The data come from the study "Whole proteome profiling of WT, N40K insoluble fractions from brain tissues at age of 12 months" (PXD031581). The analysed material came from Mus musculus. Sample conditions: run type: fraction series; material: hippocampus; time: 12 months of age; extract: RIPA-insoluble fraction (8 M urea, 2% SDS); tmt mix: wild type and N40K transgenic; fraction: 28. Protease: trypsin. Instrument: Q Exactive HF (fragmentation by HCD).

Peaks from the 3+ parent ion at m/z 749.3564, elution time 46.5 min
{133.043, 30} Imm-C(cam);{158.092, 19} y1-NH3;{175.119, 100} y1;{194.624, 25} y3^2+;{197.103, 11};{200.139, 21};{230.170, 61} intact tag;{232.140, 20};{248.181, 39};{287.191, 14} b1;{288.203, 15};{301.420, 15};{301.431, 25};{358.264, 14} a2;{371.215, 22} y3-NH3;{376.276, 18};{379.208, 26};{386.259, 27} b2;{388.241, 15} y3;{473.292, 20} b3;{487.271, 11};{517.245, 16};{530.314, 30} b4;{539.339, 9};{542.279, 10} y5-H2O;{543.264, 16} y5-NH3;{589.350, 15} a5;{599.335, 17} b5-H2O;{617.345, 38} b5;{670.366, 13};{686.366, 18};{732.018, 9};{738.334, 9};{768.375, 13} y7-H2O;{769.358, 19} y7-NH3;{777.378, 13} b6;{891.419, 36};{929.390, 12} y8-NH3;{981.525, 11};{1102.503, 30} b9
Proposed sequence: (+229.16)-GVSGSC(+57.02)N(-17.03)IDVVC(+57.02)PEGDGRR [weak]